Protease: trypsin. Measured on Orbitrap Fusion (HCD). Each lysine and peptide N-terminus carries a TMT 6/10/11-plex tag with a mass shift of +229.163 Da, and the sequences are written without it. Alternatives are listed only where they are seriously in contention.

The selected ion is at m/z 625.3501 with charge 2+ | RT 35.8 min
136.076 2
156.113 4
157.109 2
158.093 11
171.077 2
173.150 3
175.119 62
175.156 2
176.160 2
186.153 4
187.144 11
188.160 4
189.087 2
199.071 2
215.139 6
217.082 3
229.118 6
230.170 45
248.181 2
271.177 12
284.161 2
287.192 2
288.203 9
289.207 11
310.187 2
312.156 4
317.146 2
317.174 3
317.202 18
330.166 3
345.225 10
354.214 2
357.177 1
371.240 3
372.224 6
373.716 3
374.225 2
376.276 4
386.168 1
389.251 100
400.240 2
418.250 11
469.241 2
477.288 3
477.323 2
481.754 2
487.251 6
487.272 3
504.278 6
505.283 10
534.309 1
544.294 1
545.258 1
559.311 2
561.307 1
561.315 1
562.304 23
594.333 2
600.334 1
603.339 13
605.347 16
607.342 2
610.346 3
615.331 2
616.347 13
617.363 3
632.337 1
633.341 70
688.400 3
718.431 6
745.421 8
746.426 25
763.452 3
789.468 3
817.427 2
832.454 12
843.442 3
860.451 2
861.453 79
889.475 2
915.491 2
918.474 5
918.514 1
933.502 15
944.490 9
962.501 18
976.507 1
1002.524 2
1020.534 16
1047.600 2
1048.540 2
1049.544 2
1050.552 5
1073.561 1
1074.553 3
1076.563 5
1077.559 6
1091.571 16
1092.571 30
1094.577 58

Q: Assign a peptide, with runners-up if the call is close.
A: STSGAIDTLR
Match confidence: very high, 99%

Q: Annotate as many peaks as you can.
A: 157.11 y1-H2O | 158.09 y1-NH3 | 171.08 int. TS-H2O | 175.12 y1 | 187.14 int. TL-CO | 189.09 int. TS | 199.07 int. DT-H2O | 215.14 int. TL | 217.08 int. DT | 229.12 int. ID | 230.17 intact tag | 271.18 y2-NH3 | 288.20 y2 | 289.21 a1 | 312.16 int. IDT-H2O | 317.15 int. TSGA | 317.20 b1 | 330.17 int. IDT | 357.18 int. GAID | 371.24 y3-H2O | 372.22 y3-NH3 | 389.25 y3 | 400.24 b2-H2O | 418.25 b2 | 477.29 a3 | 487.25 y4-NH3 | 487.27 b3-H2O | 504.28 y4 | 505.28 b3 | 534.31 a4 | 544.29 b4-H2O | 562.30 b4 | 600.33 y5-NH3 | 605.35 a5 | 615.33 b5-H2O | 616.35 precursor-H2O++ | 617.36 y5 | 633.34 b5 | 688.40 y6 | 718.43 a6 | 745.42 y7 | 746.43 b6 | 832.45 y8 | 843.44 b7-H2O | 861.45 b7 | 915.49 y9-H2O | 933.50 y9 | 944.49 b8-H2O | 962.50 b8

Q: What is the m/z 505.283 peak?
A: It is b3 at m/z 505.283: the first 3 residues (STS), charge 1+.

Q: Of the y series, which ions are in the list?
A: y1, y2, y3, y4, y5, y6, y7, y8 and y9.

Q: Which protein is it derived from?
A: Ribosome-recycling factor, mitochondrial (mRRF1, Q8T0M6), residues 103 to 112.